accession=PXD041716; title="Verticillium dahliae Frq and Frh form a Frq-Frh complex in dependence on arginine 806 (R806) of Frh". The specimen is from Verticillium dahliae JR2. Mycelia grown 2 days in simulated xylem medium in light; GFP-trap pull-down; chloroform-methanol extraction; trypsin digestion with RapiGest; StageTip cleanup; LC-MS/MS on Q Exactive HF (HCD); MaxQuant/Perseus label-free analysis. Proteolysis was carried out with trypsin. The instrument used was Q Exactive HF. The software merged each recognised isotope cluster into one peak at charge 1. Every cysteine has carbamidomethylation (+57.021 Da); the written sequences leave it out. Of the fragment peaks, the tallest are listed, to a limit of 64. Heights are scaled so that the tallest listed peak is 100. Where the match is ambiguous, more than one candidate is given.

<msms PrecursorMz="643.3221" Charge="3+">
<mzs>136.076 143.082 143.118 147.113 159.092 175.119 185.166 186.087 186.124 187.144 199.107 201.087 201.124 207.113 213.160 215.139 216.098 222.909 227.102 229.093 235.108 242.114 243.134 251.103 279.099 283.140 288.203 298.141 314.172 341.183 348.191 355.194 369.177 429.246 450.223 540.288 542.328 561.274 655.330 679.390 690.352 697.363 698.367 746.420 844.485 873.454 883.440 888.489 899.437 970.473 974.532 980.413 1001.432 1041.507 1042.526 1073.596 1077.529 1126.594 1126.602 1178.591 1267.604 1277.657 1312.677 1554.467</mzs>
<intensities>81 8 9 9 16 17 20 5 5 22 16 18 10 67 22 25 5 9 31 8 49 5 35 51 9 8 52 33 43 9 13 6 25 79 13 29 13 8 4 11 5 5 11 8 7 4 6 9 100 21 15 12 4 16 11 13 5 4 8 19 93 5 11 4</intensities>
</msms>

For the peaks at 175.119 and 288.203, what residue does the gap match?
Observed 113.084, residue mass 113.084, matched to leucine or isoleucine (L/I).

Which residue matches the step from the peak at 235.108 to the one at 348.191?
They sit 113.083 apart, and that matches leucine or isoleucine (L/I) (residue mass 113.084).

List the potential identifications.
AYLEALPEAAPFDHDLR
Assignment confidence: very high

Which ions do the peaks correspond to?
899.437 y7, 1267.604 y11, 136.076 imm. Y, 207.113 a2, 288.203 y2, 235.108 b2, 314.172 int. LEA, 243.134 int. LE, 298.141 int. PEA, 227.102 int. PE, 540.288 y4, 215.139 int. LE-CO, 369.177 int. PEAA, 970.473 y8, 201.087 int. EA, 175.119 y1, 199.107 int. PE-CO, 1041.507 y9, 450.223 y7 2+, 348.191 b3, 143.082 int. AA

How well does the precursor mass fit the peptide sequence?
A theoretical m/z of 643.3231 puts the error at -1.6 ppm.

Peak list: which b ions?
b2 and b3.

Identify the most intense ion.
The ion y7 accounts for m/z 899.437: the last 7 residues (PFDHDLR), charge 1+.

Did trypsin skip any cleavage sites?
Zero missed sites.